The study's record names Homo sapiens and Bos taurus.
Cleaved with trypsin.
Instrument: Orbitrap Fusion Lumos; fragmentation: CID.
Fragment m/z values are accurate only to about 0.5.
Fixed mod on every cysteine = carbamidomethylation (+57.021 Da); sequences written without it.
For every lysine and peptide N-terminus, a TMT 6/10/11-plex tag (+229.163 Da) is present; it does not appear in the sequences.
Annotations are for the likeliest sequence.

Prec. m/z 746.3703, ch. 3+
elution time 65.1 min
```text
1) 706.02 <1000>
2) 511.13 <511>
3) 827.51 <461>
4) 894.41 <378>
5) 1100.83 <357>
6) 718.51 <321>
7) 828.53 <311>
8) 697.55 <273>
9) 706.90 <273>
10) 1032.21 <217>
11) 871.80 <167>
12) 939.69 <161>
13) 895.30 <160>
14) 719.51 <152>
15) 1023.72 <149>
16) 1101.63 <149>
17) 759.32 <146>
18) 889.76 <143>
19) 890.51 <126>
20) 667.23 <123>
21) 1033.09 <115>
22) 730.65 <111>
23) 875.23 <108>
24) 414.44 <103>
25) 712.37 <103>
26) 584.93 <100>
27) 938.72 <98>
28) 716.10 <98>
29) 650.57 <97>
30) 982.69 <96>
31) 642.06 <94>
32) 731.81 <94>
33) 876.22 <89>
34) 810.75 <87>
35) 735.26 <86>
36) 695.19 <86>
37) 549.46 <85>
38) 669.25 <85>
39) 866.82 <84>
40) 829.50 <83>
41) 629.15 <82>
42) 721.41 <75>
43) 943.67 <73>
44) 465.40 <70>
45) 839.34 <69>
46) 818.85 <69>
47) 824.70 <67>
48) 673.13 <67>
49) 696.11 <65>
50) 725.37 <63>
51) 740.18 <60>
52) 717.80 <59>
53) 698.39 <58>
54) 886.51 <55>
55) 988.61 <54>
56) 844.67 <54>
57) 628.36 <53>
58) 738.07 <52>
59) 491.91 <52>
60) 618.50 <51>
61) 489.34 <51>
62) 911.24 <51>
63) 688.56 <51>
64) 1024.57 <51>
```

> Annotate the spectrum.
- 489.34: y(4)
- 730.65: y(6)
- 827.51: y(7)
- 414.44: y(7)(2+)
- 628.36: y(11)(2+)
- 721.41: y(12)(2+)
- 667.23: b(3)
- 491.91: b(5)(2+)
- 549.46: b(6)(2+)
- 584.93: b(7)(2+)
- 642.06: b(8)(2+)
- 706.02: b(9)(2+)
- 875.23: b(12)(2+)
- 1032.21: b(15)(2+)
- 712.37: y(6)-H2O or y(12)-H2O(2+)
- 982.69: b(14)(2+) or b(5)
- 828.53: y(7) iso1

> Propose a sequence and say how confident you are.
HWNEWDANQPQLQSVR (confidence 99%)